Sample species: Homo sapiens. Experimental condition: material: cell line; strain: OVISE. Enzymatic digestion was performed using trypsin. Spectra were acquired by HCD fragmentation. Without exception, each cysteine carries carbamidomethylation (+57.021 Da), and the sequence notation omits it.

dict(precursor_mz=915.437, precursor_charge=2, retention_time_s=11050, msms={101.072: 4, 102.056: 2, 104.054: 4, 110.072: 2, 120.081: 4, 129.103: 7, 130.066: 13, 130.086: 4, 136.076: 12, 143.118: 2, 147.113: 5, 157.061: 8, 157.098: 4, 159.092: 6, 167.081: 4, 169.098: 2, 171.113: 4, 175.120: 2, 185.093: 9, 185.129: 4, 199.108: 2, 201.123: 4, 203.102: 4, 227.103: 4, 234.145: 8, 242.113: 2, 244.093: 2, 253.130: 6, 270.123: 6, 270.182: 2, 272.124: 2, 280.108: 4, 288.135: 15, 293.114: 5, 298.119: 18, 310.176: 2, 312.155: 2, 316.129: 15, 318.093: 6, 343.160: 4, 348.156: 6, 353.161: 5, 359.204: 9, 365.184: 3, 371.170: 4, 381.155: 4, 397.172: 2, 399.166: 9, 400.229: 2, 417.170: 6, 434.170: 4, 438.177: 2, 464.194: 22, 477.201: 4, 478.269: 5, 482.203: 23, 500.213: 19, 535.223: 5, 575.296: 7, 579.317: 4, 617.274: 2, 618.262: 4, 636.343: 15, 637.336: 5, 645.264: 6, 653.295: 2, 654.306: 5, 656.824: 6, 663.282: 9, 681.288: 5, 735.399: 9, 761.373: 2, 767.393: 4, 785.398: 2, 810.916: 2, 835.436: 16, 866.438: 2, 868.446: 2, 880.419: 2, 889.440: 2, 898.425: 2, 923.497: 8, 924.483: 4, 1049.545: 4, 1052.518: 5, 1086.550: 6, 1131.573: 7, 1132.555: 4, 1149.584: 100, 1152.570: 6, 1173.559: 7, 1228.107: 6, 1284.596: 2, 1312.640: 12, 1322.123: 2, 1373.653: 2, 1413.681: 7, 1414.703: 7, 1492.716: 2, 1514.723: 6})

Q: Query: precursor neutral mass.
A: In daltons, 1828.859, from (m/z − 1.00728) × 2.

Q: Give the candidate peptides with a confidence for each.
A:
  EWTTYPESTVGTLMSK (0.99)

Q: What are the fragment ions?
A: y1 at 147.113, y2 at 234.145, y3 at 365.184, y4 at 478.269, y5 at 579.317, y6 at 636.343, y7 at 735.399, y9 at 923.497, y10 at 1052.518, y11 at 1149.584, y11 2+ at 575.296, y12 at 1312.640, y12 2+ at 656.824, y13 at 1413.681, y14 at 1514.723, b2 at 316.129, b3 at 417.170, b5 at 681.288, y1-H2O at 129.103, y1-NH3 at 130.086, y3-NH3 at 348.156, y11-H2O at 1131.573, y11-NH3 at 1132.555, b2-H2O at 298.119, b3-H2O at 399.166, b4-H2O at 500.213, b5-H2O at 663.282, a1 at 102.056, a2 at 288.135, a5 at 653.295, int(VG) at 157.098, int(TT-H2O) at 185.093, int(PE-CO) at 199.108, int(TV) at 201.123, int(TT) at 203.102, int(PE) at 227.103, int(YPES) at 477.201, imm. M at 104.054, imm. Y at 136.076, imm. W at 159.092

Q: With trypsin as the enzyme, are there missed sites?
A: No site was missed.

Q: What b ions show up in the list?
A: b2, b3 and b5.

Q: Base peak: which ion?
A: m/z 1149.584, ion y11, the last 11 residues (PESTVGTLMSK), charge 1+.